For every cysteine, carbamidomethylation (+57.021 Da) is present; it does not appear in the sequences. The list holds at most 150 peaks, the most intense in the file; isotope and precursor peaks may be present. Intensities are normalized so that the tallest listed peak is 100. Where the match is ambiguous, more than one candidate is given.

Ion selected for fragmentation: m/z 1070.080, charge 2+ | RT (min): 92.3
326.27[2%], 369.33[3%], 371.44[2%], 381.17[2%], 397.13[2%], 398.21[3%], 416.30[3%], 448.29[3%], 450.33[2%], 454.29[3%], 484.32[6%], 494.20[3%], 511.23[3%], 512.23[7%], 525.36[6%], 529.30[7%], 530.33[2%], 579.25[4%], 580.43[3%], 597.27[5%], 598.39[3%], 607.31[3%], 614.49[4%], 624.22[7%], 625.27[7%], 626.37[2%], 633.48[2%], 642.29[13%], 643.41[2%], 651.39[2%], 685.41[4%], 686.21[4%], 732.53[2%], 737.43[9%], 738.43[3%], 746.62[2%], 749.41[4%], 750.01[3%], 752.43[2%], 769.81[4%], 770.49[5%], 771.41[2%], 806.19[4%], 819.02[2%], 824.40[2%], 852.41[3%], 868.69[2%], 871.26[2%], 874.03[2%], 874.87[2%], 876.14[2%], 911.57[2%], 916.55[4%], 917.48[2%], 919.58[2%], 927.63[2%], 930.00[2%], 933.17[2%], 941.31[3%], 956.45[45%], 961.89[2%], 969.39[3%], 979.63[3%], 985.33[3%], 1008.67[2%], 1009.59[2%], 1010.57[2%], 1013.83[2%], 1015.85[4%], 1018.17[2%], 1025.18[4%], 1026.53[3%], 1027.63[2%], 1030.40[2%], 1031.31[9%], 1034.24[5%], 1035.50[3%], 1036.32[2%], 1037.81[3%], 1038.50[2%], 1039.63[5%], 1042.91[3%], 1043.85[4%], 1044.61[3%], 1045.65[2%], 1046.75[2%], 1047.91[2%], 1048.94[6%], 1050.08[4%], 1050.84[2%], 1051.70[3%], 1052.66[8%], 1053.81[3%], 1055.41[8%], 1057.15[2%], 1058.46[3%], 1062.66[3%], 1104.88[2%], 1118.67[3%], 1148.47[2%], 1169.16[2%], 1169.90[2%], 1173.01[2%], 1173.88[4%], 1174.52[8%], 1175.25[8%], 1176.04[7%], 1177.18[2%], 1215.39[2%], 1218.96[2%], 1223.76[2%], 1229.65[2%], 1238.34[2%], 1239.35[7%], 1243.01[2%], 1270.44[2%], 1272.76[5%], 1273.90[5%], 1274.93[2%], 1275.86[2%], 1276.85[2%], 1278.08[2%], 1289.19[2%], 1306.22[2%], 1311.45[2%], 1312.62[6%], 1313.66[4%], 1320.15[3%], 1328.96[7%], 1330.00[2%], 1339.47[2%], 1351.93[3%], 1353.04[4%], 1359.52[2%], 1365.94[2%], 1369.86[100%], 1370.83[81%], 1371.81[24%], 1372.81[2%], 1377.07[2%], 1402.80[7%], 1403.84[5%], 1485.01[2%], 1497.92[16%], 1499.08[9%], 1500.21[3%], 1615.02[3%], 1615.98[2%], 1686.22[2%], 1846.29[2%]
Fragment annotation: 454.29: y3 +CFK, 525.36: y4 +A, 737.43: y6 +LV, 852.41: y7 +D, 1062.66: y9 +PI, 1272.76: y11 +PI, 1369.86: y12 +P, 1497.92: y13 +K, 956.45: y17^2, 529.30: b5, 642.29: b6 +I, 770.49: b7 +K, 1402.80: b13, 1615.02: b15 +LV, 607.31: y5-17, 511.23: b5-18, 512.23: b5-17, 752.43: b7-18, 614.49: a6, 530.33: b5+i, 643.41: b6+i, 738.43: y6+i, 771.41: b7+i, 1273.90: y11+i, 1370.83: y12+i, 1403.84: b13+i, 1499.08: y13+i, 1615.98: b15+i
Leading candidate: LDGNEIKPPIPIDLVACFK
Confidence: 0.99
Also possible: none
Mods: only the fixed ones | Formula: C98H159N23O28S | Theoretical neutral mass: 2138.1446 Da | Species: Mus musculus | Residues the ladder does not order: L1-D2, G3-E5, P9-I10, P11-I12, L14-V15, C17-K19

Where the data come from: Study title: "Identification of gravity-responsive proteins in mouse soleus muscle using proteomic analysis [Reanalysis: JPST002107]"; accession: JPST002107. The biological source of the sample is Mus musculus. Soleus muscle proteins, apparently split into soluble and insoluble fractions, tryptic digestion, LC-MS/MS data-dependent acquisition on LTQ Orbitrap Elite; Mascot search against UniProt, 1% FDR; label-free quantification in Progenesis. Sample details: strain: C57BL/6J; material: soleus muscle; treatment: hindlimb unloading. Digestion of the proteins employed trypsin. Spectrometer: LTQ Orbitrap Elite. Fragment masses are of low resolution, good to about 0.5 m/z.